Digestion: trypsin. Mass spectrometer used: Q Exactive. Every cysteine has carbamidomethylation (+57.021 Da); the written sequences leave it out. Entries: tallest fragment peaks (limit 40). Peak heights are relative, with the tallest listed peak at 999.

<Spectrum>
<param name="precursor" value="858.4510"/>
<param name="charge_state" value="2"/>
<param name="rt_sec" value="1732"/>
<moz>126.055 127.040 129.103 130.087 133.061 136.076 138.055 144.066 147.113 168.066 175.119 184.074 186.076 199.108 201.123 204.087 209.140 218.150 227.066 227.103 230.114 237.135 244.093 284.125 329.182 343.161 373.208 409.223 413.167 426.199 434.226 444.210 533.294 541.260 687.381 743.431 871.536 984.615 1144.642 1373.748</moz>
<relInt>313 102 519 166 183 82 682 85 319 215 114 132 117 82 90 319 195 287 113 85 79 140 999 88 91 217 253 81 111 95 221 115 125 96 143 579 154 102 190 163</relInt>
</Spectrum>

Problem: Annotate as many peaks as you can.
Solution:
147.113	y1
218.150	y2
434.226	y4
533.294	y5
743.431	y7
984.615	y9
1144.642	y10
1373.748	y12
687.381	y12++
244.093	b2
343.161	b3
444.210	b4
129.103	y1-H2O
130.087	y1-NH3
201.123	y2-NH3
329.182	y3-H2O
227.066	b2-NH3
426.199	b4-H2O
230.114	internal TQ

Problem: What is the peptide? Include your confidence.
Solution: DQVTQCLKPIVSEAK
Confidence in the match: 99%
Alternative assignments: none close

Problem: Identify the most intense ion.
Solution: The signal at m/z 244.093 corresponds to b2, namely the first 2 residues (DQ), charge 1+.

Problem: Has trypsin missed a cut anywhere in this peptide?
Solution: The peptide contains none.

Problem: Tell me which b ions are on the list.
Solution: b2, b3 and b4.

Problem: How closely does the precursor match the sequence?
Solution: With a calculated m/z of 858.4535, the error comes to -2.9 ppm.